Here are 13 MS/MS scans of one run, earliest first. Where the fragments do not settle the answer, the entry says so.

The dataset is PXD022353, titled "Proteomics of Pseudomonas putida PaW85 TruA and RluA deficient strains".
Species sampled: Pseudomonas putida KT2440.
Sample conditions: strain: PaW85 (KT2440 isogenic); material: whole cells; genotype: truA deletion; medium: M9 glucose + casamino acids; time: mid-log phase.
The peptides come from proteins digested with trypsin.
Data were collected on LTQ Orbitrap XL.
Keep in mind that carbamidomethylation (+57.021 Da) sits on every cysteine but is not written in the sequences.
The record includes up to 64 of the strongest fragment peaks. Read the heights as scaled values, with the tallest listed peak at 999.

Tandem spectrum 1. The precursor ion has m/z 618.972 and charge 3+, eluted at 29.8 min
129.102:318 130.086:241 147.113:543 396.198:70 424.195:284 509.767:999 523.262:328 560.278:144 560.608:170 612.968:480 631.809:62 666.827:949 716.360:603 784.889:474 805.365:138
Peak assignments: 147.113 [y1 +K], 509.767 [y10(2+)], 666.827 [y13(2+) +AQD], 716.360 [y14(2+) +V], 784.889 [y15(2+) +H], 424.195 [b4], 523.262 [b5 +V], 805.365 [b16(2+)], 129.102 [y1-H2O], 130.086 [y1-NH3], 396.198 [a4], 612.968 [precursor-H2O(3+)]
Hits:
* GTQHVAQDAGNRDTGTVK (very likely, 90%)
Modifications: none; Explained intensity: 94%; Protein match: Cold-shock protein (PP_1209, Q88NJ8); Position in protein: 118-135; Neutral mass: 1853.894 Da

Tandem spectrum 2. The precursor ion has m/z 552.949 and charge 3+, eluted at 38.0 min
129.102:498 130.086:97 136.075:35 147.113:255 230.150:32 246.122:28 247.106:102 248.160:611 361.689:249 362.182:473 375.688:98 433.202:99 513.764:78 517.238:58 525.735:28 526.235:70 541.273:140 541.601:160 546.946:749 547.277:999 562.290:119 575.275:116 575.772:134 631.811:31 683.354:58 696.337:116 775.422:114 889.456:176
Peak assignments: 147.113 [y1 +K], 248.160 [y2 +T], 775.422 [y7], 889.456 [y8 +N], 513.764 [y9(2+) +H], 562.290 [y10(2+) +P], 683.354 [y12(2+) +KN], 129.102 [y1-H2O], 130.086 [y1-NH3], 230.150 [y2-H2O], 517.238 [b4-NH3], 375.688 [b6-H2O(2+)], 433.202 [b7-NH3(2+)], 525.735 [b9-H2O(2+)], 526.235 [b9-NH3(2+)], 575.275 [b10-H2O(2+)], 575.772 [b10-NH3(2+)], 631.811 [b11-H2O(2+)], 696.337 [b12-H2O(2+)], 546.946 [precursor-H2O(3+)], 547.277 [precursor-NH3(3+)], 136.075 [Imm-Y]
Hits:
* QYKNPHNGEVIETK (near certain, 99%)
Modifications: none; Explained intensity: 80%; Neutral mass: 1655.825 Da

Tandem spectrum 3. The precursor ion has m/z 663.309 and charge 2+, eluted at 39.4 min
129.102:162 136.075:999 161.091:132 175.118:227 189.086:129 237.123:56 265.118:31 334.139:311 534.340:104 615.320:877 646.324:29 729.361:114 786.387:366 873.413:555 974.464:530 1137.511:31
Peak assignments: 175.118 [y1 +R], 615.320 [y5], 729.361 [y6 +N], 786.387 [y7 +G], 873.413 [y8 +S], 974.464 [y9 +T], 1137.511 [y10 +Y], 189.086 [b2 +TS], 334.139 [b3-H2O], 161.091 [a2], 237.123 [internal YT-CO], 265.118 [internal YT], 136.075 [Imm-Y]
Hits:
* TSYTSGNPTQNR (near certain, 99%)
Modifications: none; Explained intensity: 94%; Protein match: AraC-family transcriptional regulator (gbdR, Q88R36); Position in protein: 2-13; Neutral mass: 1324.603 Da

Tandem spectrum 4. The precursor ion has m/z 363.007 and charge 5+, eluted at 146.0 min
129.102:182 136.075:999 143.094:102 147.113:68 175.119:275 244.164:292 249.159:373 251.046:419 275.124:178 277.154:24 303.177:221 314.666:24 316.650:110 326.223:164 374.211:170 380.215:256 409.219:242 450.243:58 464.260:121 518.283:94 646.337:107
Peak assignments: 147.113 [y1 +K], 244.164 [y2 +P], 518.283 [y4 +HH], 646.337 [y5 +Q], 380.215 [y6(2+) +L], 277.154 [b2 +IY], 129.102 [y1-H2O], 249.159 [a2], 275.124 [internal HH], 136.075 [Imm-Y]
Hits:
* IYGVHAVQALLQHHPK (very likely, 90%)
Modifications: none; Explained intensity: 57%; Protein match: 23S rRNA (guanosine-2'-O-)-methyltransferase RlmB (rlmB, Q88DE7); Position in protein: 7-22; Neutral mass: 1809.999 Da

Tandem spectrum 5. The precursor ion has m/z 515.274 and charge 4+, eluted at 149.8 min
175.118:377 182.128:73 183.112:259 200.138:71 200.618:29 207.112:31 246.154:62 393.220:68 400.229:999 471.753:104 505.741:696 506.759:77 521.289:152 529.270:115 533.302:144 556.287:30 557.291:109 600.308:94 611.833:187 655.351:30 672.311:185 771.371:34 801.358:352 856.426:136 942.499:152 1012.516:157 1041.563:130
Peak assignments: 175.118 [y1 +R], 400.229 [y3 +PQ], 200.618 [y3(2+)], 529.270 [y4 +E], 600.308 [y5 +A], 771.371 [y7 +GN], 942.499 [b8], 471.753 [b8(2+)], 1041.563 [b9 +V], 521.289 [b9(2+)]
Hits:
* KHYELTGLVVFGNAEPQR (very likely, 90%)
Modifications: none; Explained intensity: 45%; Protein match: Uncharacterized protein (PP_1795, Q88LY1); Position in protein: 224-241; Neutral mass: 2057.067 Da

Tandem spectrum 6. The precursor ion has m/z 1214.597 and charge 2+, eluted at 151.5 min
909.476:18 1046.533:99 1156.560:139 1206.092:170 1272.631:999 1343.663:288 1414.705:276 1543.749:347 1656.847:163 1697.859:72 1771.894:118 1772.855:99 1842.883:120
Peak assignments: 909.476 [y8], 1046.533 [y9 +H], 1272.631 [y11 +PE], 1343.663 [y12 +A], 1414.705 [y13 +A], 1543.749 [y14 +E], 1656.847 [y15 +I], 1842.883 [y17 +AD], 1156.560 [b11], 1206.092 [precursor-NH3(2+)]
Hits:
* WGLTQADIEAAPEHQATVAYTR (very likely, 90%)
Modifications: none; Explained intensity: 90%; Protein match: Aminopyrimidine aminohydrolase (PP_3186, Q88I16); Position in protein: 92-113; Neutral mass: 2427.179 Da

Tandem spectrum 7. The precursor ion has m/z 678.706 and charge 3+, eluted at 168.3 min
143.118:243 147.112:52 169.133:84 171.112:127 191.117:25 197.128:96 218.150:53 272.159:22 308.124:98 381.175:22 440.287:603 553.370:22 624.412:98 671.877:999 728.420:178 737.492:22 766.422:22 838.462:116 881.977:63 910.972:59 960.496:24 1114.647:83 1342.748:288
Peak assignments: 147.112 [y1 +K], 218.150 [y2 +A], 1114.647 [y11], 1342.748 [y13 +PM], 671.877 [y13(2+)], 728.420 [y14(2+) +I], 838.462 [y16(2+) +GY], 881.977 [y17(2+) +S], 171.112 [b2 +GL], 272.159 [b3 +T], 143.118 [a2], 308.124 [internal SGY]
Hits:
* GLTSGYIPMGGVIVRDTVAK (very likely, 90%)
Modifications: none; Explained intensity: 68%; Protein match: Polyamine:pyruvate transaminase (spuC-II, Q88CJ8); Position in protein: 290-309; Neutral mass: 2033.096 Da

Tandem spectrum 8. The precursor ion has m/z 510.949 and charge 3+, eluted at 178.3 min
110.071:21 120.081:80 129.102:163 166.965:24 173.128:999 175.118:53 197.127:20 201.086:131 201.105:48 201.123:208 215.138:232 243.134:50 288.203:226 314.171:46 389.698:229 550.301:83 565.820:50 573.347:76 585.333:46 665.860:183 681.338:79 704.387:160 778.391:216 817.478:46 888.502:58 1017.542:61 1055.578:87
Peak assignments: 573.347 [y5], 704.387 [y6 +M], 817.478 [y7 +L], 888.502 [y8 +A], 1017.542 [y9 +E], 565.820 [y10(2+) +I], 665.860 [y12(2+) +AE], 201.123 [b2 +TV], 129.102 [y1-H2O], 173.128 [a2], 201.086 [internal AE], 215.138 [internal EI-CO], 243.134 [internal EI], 314.171 [internal AEI]
Hits:
* TVAEIEALMQAARK (near certain, 99%)
Modifications: none; Explained intensity: 67%; Protein match: Xaa-Pro aminopeptidase (pepP, Q88CI1); Position in protein: 428-441; Neutral mass: 1529.825 Da

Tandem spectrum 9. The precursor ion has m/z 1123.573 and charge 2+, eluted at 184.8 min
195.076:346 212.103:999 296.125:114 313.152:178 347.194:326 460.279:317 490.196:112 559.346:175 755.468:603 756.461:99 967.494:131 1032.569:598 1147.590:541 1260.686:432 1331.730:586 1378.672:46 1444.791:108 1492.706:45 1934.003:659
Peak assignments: 347.194 [y3 +AEK], 460.279 [y4 +I], 559.346 [y5 +V], 755.468 [y7 +PV], 1032.569 [y10 +GGY], 1147.590 [y11 +D], 1260.686 [y12 +L], 1331.730 [y13 +A], 1444.791 [y14 +L], 1934.003 [y18], 967.494 [y18(2+)], 212.103 [b2 +NP], 313.152 [b3 +T], 195.076 [b2-NH3], 296.125 [b3-NH3], 490.196 [internal PDYN]
Hits:
* NPTPDYNLALDGGYPVVIAEK (near certain, 99%)
Modifications: none; Explained intensity: 97%; Protein match: Dipeptidase (PP_0203, Q88RC9); Position in protein: 256-276; Neutral mass: 2245.131 Da

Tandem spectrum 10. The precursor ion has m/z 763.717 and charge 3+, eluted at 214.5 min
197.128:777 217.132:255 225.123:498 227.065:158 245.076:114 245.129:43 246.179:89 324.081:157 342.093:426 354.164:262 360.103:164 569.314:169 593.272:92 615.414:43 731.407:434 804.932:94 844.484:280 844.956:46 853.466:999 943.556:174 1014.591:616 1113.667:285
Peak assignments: 246.179 [y2 +VK], 615.414 [y6], 844.484 [y8 +ND], 943.556 [y9 +V], 1014.591 [y10 +A], 1113.667 [y11 +V], 731.407 [y14(2+) +SNF], 804.932 [y15(2+) +F], 853.466 [y16(2+) +P], 225.123 [b2 +[Gln->pyro-Glu]-QL], 354.164 [b3 +E], 844.956 [y16-NH3(2+)], 197.128 [a2], 217.132 [internal PF-CO], 227.065 [internal ED-H2O], 245.076 [internal ED], 245.129 [internal PF], 342.093 [internal EDD-H2O], 360.103 [internal EDD], 593.272 [internal PFSNF]
Hits:
* [Gln->pyro-Glu]-QLEDDPFSNFVAVNDKGAIVK (near certain, 99%)
Modifications: cyclisation to pyroglutamate on the N-terminus; Explained intensity: 95%; Protein match: 30S ribosomal protein S1 (rpsA, Q88M03); Position in protein: 453-473; Neutral mass: 2288.129 Da

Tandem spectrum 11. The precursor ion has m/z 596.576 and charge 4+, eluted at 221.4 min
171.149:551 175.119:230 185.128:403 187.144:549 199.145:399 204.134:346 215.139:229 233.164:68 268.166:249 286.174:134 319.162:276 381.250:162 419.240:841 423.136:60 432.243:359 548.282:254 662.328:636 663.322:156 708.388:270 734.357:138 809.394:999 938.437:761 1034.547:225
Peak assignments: 204.134 [y2 +GK], 319.162 [y3 +D], 432.243 [y4 +I], 708.388 [y6 +LY], 1034.547 [y10], 185.128 [b2 +AL], 286.174 [b3 +T], 268.166 [b3-H2O], 381.250 [b4-H2O]
Hits:
* ALTILGLSGALSHDPSAALYIDGK (very likely, 90%)
Modifications: none; Explained intensity: 29%; Protein match: Carbamoyltransferase (PP_4944, Q88D83); Position in protein: 2-25; Neutral mass: 2382.275 Da

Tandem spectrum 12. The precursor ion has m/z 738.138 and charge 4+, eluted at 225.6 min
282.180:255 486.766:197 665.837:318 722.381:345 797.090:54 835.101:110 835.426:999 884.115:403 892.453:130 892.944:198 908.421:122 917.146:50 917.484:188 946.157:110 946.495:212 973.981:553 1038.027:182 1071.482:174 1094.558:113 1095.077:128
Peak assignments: 486.766 [y8(2+)], 665.837 [y12(2+)], 722.381 [y13(2+) +L], 835.426 [y15(2+) +PE], 892.453 [y16(2+) +N], 973.981 [y17(2+) +Y], 1038.027 [y18(2+) +K], 1094.558 [y19(2+) +L], 835.101 [y22(3+) +DSI], 884.115 [y23(3+) +F], 917.146 [y24(3+) +V], 946.157 [y25(3+) +S], 282.180 [b3-H2O], 946.495 [y25(3+)+i]
Hits:
* LSVFDSILKYNPELTAADLQDVDRAR (very likely, 90%)
Modifications: none; Explained intensity: 82%; Protein match: Lysine--tRNA ligase (lysS, Q88MS3); Position in protein: 322-347; Neutral mass: 2948.523 Da

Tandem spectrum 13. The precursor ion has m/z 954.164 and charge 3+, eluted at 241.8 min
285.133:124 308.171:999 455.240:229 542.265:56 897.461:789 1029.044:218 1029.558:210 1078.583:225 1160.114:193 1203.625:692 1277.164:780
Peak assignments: 1029.044 [y18(2+)], 1078.583 [y19(2+) +V], 1160.114 [y20(2+) +Y], 1203.625 [y21(2+) +S], 1277.164 [y22(2+) +F], 897.461 [y23(3+) +H], 308.171 [b3 +VAH], 455.240 [b4 +F], 542.265 [b5 +S], 285.133 [internal HF]
Hits:
* VAHFSYVEEIDVTALEALRQQLNSK (toss-up, 60%)
* something unlisted (toss-up, 40%)
Neutral mass: 2859.470 Da